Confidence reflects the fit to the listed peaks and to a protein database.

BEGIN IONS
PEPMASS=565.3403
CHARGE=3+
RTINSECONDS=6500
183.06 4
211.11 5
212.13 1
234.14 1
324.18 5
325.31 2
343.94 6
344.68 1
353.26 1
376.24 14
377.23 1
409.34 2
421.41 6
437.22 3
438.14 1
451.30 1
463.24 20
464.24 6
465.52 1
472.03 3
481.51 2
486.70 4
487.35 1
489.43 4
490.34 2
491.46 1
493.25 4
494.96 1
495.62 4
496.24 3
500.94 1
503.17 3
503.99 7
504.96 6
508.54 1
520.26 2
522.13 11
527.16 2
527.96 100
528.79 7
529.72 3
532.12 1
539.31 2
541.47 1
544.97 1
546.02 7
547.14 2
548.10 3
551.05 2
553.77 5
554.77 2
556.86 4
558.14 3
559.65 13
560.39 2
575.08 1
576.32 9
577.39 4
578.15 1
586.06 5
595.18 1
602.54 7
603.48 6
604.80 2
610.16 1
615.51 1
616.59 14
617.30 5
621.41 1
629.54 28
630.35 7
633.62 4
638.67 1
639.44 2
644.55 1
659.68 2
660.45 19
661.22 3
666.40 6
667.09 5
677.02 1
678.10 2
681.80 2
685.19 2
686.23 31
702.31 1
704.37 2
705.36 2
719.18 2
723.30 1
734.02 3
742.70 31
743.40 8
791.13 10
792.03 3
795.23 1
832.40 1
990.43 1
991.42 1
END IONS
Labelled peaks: y1 +K[+229.1629] (376.24); y2 +S (463.24); y3 +I (576.32); y4 +Q (704.37); y9++ (629.54); y10++ +L (686.23); y11++ +L (742.70); y12++ +P (791.13); b2 +IP (211.11); b3 +L (324.18); b4 +L (437.22); b11++ (616.59); a2 (183.06); y12+++ or y7++ (527.96); y1 isotope (377.23); b4 isotope (438.14); y2 isotope (464.24); y3 isotope (577.39)
First choice: IPLLSDLTHQISK[+229.1629] (high, 99%)
Modifications: a TMT 6/10/11-plex tag on K13 | Monoisotopic mass: 1692.9977 Da | Matched intensity: 53% | Protein's organism: Homo sapiens

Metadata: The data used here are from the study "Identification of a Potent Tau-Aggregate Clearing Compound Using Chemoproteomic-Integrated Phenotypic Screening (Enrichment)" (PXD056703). The sample was obtained from Homo sapiens. Recorded for this sample: strain: SH-SY5Y; material: cell lysate; extract: streptavidin enrichment of probe-labelled proteins. For digestion, trypsin was used. MS2 spectra: CID, acquired on Orbitrap Fusion Lumos. Fragments were measured at unit resolution, so match them within 0.5 m/z.